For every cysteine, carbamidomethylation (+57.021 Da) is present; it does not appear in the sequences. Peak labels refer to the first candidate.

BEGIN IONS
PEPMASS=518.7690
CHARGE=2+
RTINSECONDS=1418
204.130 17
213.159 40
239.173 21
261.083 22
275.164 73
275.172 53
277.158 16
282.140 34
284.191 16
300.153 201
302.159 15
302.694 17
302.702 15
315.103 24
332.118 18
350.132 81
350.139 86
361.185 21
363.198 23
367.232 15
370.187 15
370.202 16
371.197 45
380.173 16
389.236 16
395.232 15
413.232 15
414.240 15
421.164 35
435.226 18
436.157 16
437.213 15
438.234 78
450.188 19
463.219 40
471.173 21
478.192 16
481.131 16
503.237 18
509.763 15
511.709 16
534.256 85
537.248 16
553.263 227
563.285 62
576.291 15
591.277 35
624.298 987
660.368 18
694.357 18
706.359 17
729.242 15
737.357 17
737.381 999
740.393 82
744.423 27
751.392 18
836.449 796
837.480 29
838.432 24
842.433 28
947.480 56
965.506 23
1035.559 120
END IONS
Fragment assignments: int(VL) at 213.159, y3 at 275.172, b3-18 at 282.140, b3 at 300.153, int(ADY) at 350.132, b4-18 at 395.232, b4 at 413.232, y4 at 438.234, int(LADY) at 463.219, precursor-18^2+ at 509.763, y5 at 553.263, y6 at 624.298, y7 at 737.381, y8 at 836.449, y9-18 at 947.480, y9 at 965.506
Sequence: AEVLADYAGK
Conf.: 99%
Monoisotopic mass: 1035.5237 Da | Precursor mass error: -0.2 ppm | Matched intensity: 73% | Cleavages seen: 7 of 9 | Protein match: Tryptophan--tRNA ligase (trpS, Q9AC05) | Order taken from the database: A8-K10

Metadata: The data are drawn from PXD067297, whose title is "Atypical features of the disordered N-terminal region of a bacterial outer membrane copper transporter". The sample under study is from Caulobacter vibrioides NA1000. The sample: strain: NA1000; medium: PYE. Digestion protease: trypsin. Instrument | timsTOF Pro.